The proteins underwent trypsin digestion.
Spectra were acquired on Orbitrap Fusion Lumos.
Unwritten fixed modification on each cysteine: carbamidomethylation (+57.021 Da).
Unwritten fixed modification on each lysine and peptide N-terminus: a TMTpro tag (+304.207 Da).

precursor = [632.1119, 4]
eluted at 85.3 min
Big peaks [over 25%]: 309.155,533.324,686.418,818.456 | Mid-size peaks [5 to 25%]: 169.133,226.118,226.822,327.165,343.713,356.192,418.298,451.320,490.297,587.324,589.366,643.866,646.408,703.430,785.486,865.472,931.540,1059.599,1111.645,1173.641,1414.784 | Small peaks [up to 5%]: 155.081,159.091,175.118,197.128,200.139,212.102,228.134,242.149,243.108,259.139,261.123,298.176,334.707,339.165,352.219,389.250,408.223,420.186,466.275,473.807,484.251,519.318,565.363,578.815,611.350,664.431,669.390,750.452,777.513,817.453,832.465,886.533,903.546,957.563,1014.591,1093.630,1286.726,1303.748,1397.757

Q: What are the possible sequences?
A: IDIGDLQNLQPGATVPVTLTR
Match probability: 99%

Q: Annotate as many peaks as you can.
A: 155.081 is int PG, 169.133 is int VP-CO, 175.118 is y1, 197.128 is int VP, 200.139 is int NL-CO, 226.118 is int QP, 228.134 is int NL, 242.149 is int LQ, 243.108 is int QN, 259.139 is y2-NH3, 298.176 is int TVP, 327.165 is int PGAT, 334.707 is y6-H2O(2+), 343.713 is y6(2+), 356.192 is int LQN, 389.250 is y3, 418.298 is b1, 484.251 is int QNLQ, 490.297 is y4, 533.324 is b2, 589.366 is y5, 611.350 is y12-H2O(2+), 646.408 is b3, 669.390 is y6-NH3, 686.418 is y6, 703.430 is b4, 785.486 is y7, 818.456 is b5, 886.533 is y8, 903.546 is a6, 931.540 is b6, 957.563 is y9, 1014.591 is y10, 1059.599 is b7, 1093.630 is y11-H2O, 1111.645 is y11, 1173.641 is b8, 1286.726 is b9, 1397.757 is b10-NH3, 1414.784 is b10

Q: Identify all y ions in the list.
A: y1, y3, y4, y5, y6, y7, y8, y9, y10 and y11.